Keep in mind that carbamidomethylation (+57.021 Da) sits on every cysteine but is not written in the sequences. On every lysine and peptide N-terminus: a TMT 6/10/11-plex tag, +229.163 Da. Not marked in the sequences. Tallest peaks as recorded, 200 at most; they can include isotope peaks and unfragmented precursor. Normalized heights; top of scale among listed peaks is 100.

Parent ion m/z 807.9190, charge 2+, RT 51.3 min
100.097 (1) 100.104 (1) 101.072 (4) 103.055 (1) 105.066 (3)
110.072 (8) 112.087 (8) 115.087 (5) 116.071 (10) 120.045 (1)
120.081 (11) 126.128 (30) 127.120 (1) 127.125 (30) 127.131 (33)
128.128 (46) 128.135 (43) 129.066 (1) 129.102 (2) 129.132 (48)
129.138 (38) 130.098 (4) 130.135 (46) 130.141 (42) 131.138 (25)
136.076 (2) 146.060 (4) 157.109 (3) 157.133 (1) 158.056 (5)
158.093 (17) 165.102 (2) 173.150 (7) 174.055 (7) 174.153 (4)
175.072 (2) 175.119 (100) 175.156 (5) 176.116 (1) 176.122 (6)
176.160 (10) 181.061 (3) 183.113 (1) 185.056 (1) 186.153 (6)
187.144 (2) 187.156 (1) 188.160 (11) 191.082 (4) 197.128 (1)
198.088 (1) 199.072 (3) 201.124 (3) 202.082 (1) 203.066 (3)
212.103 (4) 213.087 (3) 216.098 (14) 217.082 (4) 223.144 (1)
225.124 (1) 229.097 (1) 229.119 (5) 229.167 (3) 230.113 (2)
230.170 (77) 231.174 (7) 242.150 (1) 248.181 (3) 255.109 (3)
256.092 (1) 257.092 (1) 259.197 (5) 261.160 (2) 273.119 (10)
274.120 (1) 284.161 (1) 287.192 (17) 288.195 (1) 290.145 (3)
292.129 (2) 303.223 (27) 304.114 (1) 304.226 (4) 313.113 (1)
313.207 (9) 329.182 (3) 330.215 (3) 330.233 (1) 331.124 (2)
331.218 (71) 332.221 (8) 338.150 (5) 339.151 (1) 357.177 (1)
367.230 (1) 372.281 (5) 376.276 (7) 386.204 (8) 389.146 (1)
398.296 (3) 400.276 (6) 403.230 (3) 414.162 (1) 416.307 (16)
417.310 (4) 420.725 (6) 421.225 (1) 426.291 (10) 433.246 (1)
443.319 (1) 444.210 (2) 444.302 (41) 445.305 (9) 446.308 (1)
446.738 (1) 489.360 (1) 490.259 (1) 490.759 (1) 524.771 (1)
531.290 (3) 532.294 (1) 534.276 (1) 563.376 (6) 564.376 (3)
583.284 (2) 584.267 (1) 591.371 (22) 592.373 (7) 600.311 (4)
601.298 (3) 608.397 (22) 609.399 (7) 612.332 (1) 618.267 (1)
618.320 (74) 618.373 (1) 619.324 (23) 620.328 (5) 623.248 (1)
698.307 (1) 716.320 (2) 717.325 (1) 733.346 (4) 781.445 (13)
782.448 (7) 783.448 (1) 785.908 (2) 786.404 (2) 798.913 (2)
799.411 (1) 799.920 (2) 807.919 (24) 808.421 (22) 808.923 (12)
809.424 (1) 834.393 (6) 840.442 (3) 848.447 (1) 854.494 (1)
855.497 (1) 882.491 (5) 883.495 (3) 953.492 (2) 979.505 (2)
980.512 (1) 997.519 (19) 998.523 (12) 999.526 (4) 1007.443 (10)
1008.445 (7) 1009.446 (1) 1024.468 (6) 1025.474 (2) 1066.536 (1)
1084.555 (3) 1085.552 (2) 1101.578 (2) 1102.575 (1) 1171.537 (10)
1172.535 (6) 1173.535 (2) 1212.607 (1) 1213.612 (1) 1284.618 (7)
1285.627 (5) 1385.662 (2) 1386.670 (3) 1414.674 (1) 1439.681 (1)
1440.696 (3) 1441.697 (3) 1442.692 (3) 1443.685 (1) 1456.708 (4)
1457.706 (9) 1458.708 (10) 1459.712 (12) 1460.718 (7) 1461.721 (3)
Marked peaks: 175.119 [y1]; 230.170 [cleaved tag]; 618.320 [y5]; 331.218 [b1]; 129.132 [tag reporter]; 130.135 [tag reporter]; 128.128 [tag reporter]; 128.135 [tag reporter]; 130.141 [tag reporter]; 444.302 [b2]; 129.138 [tag reporter]; 127.131 [tag reporter]; 127.125 [tag reporter]; 126.128 [tag reporter]; 303.223 [a1]; 131.138 [tag reporter]; 807.919 [precursor^2+]; 619.324 [y5 13C]; 808.421 [precursor^2+ 13C]; 591.371 [b3]; 997.519 [b6]; 158.093 [y1-NH3]; 416.307 [a2]; 216.098 [int(SQ)]; 781.445 [b4]; 808.923 [precursor^2+ 13C2]; 998.523 [b6 13C]; 120.081 [immonium F]; 273.119 [y2-NH3]; 1007.443 [y8-NH3]; 1171.537 [y9]; 426.291 [b2-H2O]; 445.305 [b2 13C]; 112.087 [immonium R-NH3]; 386.204 [y3-NH3]; 332.221 [b1 13C]; 1008.445 [y8-NH3 13C]; 231.174 [cleaved tag 13C]; 1284.618 [y10]; 782.448 [b4 13C]; 592.373 [b3 13C]; 1172.535 [y9 13C]; 563.376 [a3]; 1024.468 [y8]; 834.393 [y7]; 176.122 [y1 13C]; 882.491 [b5]; 1285.627 [y10 13C]; 338.150 [int(FW[Trp->Kynurenin])]; 620.328 [y5 13C2]; 229.119 [int(LD)]; 600.311 [y5-H2O]; 999.526 [b6 13C2]; 101.072 [immonium Q]; 417.310 [a2 13C]; 217.082 [int(TD)]; 733.346 [y6]; 304.226 [a1 13C]; 157.109 [y1-H2O]; 564.376 [a3 13C]; 290.145 [y2]; 883.495 [b5 13C]; 201.124 [int(LD-CO)]; 329.182 [int(SQL)]; 403.230 [y3]; 601.298 [y5-NH3]; 531.290 [y4]; 203.066 [int(DS)]; 199.072 [int(TD-H2O)]; 1084.555 [b7]; 292.129 [int(W[Trp->Kynurenin]T)]; 798.913 [precursor-H2O^2+]; 444.210 [int(DSQL)]; 1085.552 [b7 13C]; 261.160 [int(IF)]; 1025.474 [y8 13C]; 979.505 [b6-H2O]; 716.320 [y6-NH3]; 1173.535 [y9 13C2]; 331.124 [int(DSQ)]; 175.072 [int(DS-CO)]; 1009.446 [y8-NH3 13C2]; 198.088 [int(SQ-H2O)]; 1066.536 [b7-H2O]; 1212.607 [b8]; 313.113 [int(DSQ-H2O)]; 980.512 [b6-H2O 13C]; 242.150 [int(QL)]; 1213.612 [b8 13C]; 783.448 [b4 13C2]; 532.294 [y4 13C]; 127.120 [tag reporter]; 799.411 [precursor-H2O^2+ 13C]; 357.177 [int(QLD)]; 274.120 [int(W[Trp->Kynurenin]T-H2O)]; 809.424 [precursor^2+ 13C3]; 717.325 [y6-NH3 13C]; 339.151 [int(FW[Trp->Kynurenin]) 13C]; 446.308 [b2 13C2]; 854.494 [a5]; 304.114 [int(TDS)]; 185.056 [int(DS-H2O)]
Top candidate: TIFW[Trp->Kynurenin]TDSQLDR (confidence 90%)
Calculated monoisotopic mass: 1613.8252 Da
Bonds covered: 10 of 10
Protein: Nidogen-1 (Nid1, P10493)
Measured neutral mass: 1613.823 Da
Order taken from the database: none

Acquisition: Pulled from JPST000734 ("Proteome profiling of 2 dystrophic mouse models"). The sample derives from Mus musculus. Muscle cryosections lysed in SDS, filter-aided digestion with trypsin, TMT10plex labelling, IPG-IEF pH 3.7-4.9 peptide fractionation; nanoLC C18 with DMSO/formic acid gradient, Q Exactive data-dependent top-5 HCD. Conditions of this sample: strain: C57BL/6 background; material: tibialis anterior muscle; health: mixed: healthy and Duchenne muscular dystrophy models; time: 16 weeks of age; multiplexed genotypes: wild type, mdx, mdx52 (3 mice each); fraction: IEF fraction 28. Digestion protease: trypsin. Run on Q Exactive, fragmented with HCD.